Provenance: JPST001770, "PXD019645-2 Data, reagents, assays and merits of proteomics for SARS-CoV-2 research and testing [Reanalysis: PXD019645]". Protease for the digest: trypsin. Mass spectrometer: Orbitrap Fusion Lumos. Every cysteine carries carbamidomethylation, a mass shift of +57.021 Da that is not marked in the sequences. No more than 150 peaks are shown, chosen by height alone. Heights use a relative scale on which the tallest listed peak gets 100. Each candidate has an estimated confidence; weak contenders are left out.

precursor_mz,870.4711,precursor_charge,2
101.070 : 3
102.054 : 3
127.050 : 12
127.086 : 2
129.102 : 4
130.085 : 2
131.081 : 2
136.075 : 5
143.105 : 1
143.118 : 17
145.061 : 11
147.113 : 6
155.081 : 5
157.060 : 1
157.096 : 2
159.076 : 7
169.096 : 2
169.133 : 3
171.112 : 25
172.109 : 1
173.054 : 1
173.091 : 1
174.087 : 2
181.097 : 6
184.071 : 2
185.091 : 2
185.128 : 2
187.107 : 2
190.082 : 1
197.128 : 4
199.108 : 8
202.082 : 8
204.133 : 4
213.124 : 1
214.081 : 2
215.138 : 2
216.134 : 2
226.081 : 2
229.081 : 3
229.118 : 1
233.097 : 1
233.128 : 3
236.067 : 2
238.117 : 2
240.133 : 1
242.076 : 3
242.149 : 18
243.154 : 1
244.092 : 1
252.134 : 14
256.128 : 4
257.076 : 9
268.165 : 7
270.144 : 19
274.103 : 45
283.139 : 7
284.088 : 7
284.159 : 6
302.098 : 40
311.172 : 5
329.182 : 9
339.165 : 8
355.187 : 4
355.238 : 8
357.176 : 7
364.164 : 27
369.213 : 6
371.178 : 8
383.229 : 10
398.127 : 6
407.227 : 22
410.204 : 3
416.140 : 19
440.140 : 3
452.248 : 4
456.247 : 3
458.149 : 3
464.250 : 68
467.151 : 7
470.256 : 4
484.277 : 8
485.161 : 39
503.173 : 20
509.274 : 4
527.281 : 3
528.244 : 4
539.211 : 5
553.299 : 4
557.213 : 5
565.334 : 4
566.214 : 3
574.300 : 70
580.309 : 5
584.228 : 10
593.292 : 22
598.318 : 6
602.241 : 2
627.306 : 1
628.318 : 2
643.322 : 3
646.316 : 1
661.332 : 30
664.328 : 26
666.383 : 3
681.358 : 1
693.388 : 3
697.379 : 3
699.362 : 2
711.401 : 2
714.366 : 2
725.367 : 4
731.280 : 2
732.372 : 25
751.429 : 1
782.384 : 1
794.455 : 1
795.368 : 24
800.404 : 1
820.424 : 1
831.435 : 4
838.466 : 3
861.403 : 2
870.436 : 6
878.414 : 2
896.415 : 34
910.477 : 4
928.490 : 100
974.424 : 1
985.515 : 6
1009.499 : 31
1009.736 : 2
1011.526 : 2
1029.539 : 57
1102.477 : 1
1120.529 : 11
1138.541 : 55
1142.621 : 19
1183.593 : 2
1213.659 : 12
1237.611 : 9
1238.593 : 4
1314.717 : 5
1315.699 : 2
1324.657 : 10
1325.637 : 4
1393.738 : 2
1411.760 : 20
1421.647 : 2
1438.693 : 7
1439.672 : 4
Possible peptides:
1) GLASPTAITPVASPICGK [confident]
Modified residues: only the fixed ones; Matched intensity: 43%; Backbone bonds with an ion: 15 of 17; Neutral mass: 1738.928 Da
Ions assigned: 129.102 y1-H2O; 130.085 y1-NH3; 143.118 a2; 147.113 y1; 171.112 b2; 187.107 y2-NH3; 204.133 y2; 238.117 ASP-H2O internal; 242.149 b3; 243.154 b3 13C; 252.134 PTA-H2O internal; 256.128 ASP internal; 268.165 PVA internal; 270.144 PTA internal; 311.172 b4-H2O; 329.182 b4; 357.176 ASPT internal; 364.164 y3; 369.213 LASP internal; 383.229 PTAI internal; 452.248 PVASP internal; 484.277 PTAIT internal; 509.274 b6-H2O; 527.281 b6; 565.334 PVASPI internal; 574.300 y5; 580.309 b7-H2O; 598.318 b7; 643.322 y6-H2O; 661.332 y6; 693.388 b8-H2O; 697.379 y14-H2O 2+; 711.401 b8; 714.366 y7-H2O; 732.372 y7; 831.435 y8; 910.477 y9-H2O; 928.490 y9; 1011.526 y10-H2O; 1029.539 y10; 1142.621 y11; 1213.659 y12; 1314.717 y13; 1393.738 y14-H2O; 1411.760 y14